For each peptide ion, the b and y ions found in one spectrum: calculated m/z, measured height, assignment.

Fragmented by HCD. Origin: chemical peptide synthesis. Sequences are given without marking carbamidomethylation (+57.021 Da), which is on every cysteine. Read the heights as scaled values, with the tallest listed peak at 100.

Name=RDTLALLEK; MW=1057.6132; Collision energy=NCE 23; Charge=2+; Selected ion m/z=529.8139
# Peak m/z	rel. int.	annotation
147.11	71	y1
272.14	7	b2
276.16	61	y2
335.70	9	b6++
389.24	24	y3
392.24	19	b7++
456.76	2	b8++
486.27	6	b4
502.32	9	y4
557.30	27	b5
573.36	5	y5
670.39	79	b6
783.47	93	b7
787.49	6	y7
902.52	5	y8
912.51	100	b8
$$$$

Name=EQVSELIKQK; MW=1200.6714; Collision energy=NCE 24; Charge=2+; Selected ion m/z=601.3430
# Peak m/z	rel. int.	annotation
147.11	11	y1
258.11	65	b2
275.17	16	y2
357.18	19	b3
403.27	35	y3
423.26	4	y7++
472.79	17	y8++
516.35	18	y4
536.82	15	y9++
629.43	25	y5
686.34	9	b6
758.48	20	y6
799.42	10	b7
845.51	100	y7
944.58	89	y8
1055.57	14	b9
$$$$

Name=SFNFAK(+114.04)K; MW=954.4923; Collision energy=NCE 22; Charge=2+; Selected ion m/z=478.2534
# Peak m/z	rel. int.	annotation
147.11	6	y1
235.11	41	b2
349.15	13	b3
361.20	15	y5++
389.25	8	y2
434.74	10	y6++
460.29	31	y3
496.22	6	b4
567.26	2	b5
607.36	35	y4
721.40	100	y5
809.39	3	b6
$$$$

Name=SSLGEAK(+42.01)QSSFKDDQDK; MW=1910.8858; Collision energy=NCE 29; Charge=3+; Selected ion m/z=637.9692
# Peak m/z	rel. int.	annotation
147.11	3	y1
175.07	9	b2
262.14	2	y2
288.16	1	b3
345.18	2	b4
390.20	3	y3
448.21	2	y7++
505.23	4	y4
535.24	2	y9++
599.27	5	y10++
620.25	4	y5
684.33	14	y11++
719.84	31	y12++
748.35	3	y6
784.37	16	y13++
812.88	100	y14++
869.42	23	y15++
895.42	3	y7
912.93	2	y16++
982.45	3	y8
1069.48	8	y9
1197.54	4	y10
$$$$

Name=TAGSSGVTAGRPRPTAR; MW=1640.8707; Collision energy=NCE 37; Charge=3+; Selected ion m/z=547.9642
# Peak m/z	rel. int.	annotation
173.09	40	b2
175.12	11	y1
230.11	12	b3
317.15	3	b4
349.21	5	y6++
444.26	6	y4
491.29	4	y9++
541.81	19	y10++
591.35	7	y11++
599.82	1	b13++
619.86	23	y12++
648.34	6	b14++
663.37	27	y13++
697.41	3	y6
698.87	9	b15++
706.89	18	y14++
734.39	1	b16++
735.40	100	y15++
770.92	18	y16++
$$$$

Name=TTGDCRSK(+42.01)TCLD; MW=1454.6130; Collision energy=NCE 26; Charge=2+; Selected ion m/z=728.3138
# Peak m/z	rel. int.	annotation
203.10	62	b2
247.13	47	y2
407.16	81	y3
508.21	38	y4
525.24	32	b9++
605.25	86	b10++
627.27	21	y10++
661.79	86	b11++
948.42	97	b8
1049.47	100	b9
1081.48	14	y8
1209.50	60	b10
1253.52	84	y10
$$$$

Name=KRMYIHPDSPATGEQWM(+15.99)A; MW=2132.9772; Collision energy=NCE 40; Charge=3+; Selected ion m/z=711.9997
# Peak m/z	rel. int.	annotation
237.09	58	y2
285.20	6	b2
415.23	36	b6++
416.24	4	b3
423.17	9	y3
463.76	4	b7++
521.27	25	b8++
564.78	39	b9++
579.31	18	b4
613.31	9	b10++
648.83	21	b11++
692.39	28	b5
699.35	6	b12++
727.86	15	b13++
792.39	16	b14++
829.45	100	b6
856.41	6	b15++
1041.53	23	b8
1128.56	5	b9
$$$$

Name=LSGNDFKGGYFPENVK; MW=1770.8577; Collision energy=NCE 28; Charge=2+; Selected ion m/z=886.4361
# Peak m/z	rel. int.	annotation
147.11	20	y1
201.12	8	b2
246.18	14	y2
360.22	27	y3
372.19	5	b4
487.21	23	b5
489.27	7	y4
569.80	5	y10++
586.32	100	y5
593.78	3	b11++
634.28	14	b6
642.31	2	b12++
643.33	11	y11++
700.85	8	y12++
706.83	7	b13++
733.39	25	y6
757.87	7	y13++
762.38	14	b7
763.85	13	b14++
786.38	31	y14++
813.38	11	b15++
819.40	9	b8
829.89	37	y15++
876.42	5	b9
896.45	6	y7
953.47	16	y8
1010.49	77	y9
1039.48	16	b10
1138.59	30	y10
1186.55	49	b11
1283.61	1	b12
1285.66	18	y11
1400.68	5	y12
1412.65	8	b13
1526.69	7	b14
1571.75	1	y14
1625.76	5	b15
$$$$

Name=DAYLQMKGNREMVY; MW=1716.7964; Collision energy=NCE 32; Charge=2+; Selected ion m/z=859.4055
# Peak m/z	rel. int.	annotation
182.08	13	y1
187.07	12	b2
281.15	5	y2
350.13	100	b3
463.22	28	b4
591.28	7	b5
628.30	12	y10++
653.81	9	b11++
684.84	11	y11++
697.33	8	y5
719.33	11	b12++
766.37	10	y12++
801.89	7	y13++
811.38	5	y6
850.41	10	b7
868.40	63	y7
996.49	49	y8
1127.53	54	y9
1255.59	30	y10
1368.68	12	y11
$$$$

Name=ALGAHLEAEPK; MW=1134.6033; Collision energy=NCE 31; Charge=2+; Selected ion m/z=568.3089
# Peak m/z	rel. int.	annotation
147.11	13	y1
185.13	12	b2
242.15	21	b3
244.17	100	y2
313.19	2	b4
373.21	1	y3
412.22	19	y7++
444.25	7	y4
447.74	6	y8++
450.25	15	b5
476.25	29	y9++
532.79	18	y10++
563.33	12	b6
573.29	12	y5
686.37	17	y6
692.37	13	b7
763.41	14	b8
823.43	19	y7
892.45	39	b9
894.47	6	y8
951.49	28	y9
$$$$

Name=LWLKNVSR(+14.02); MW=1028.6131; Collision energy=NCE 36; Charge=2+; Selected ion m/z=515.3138
# Peak m/z	rel. int.	annotation
189.13	17	y1
276.17	5	y2
300.17	51	b2
309.19	10	y5++
365.73	11	y6++
375.24	10	y3
458.77	21	y7++
489.28	51	y4
617.37	77	y5
655.39	2	b5
730.46	100	y6
916.54	10	y7
$$$$

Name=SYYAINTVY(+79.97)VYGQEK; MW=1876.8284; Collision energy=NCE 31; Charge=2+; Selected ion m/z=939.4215
# Peak m/z	rel. int.	annotation
147.11	6	y1
251.10	50	b2
276.16	7	y2
404.21	4	y3
414.17	100	b3
461.24	46	y4
485.20	71	b4
598.29	6	b5
624.30	44	y5
723.37	29	y6
966.40	57	y7
1065.47	34	y8
1166.51	41	y9
1280.56	68	y10
1393.64	25	y11
1464.68	12	y12
$$$$

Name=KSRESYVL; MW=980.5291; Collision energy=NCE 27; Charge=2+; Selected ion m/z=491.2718
# Peak m/z	rel. int.	annotation
132.10	18	y1
231.17	11	y2
372.24	1	b3
376.19	20	b6++
425.72	100	b7++
501.28	2	b4
588.31	3	b5
751.37	30	b6
850.44	22	b7
853.44	10	y7
$$$$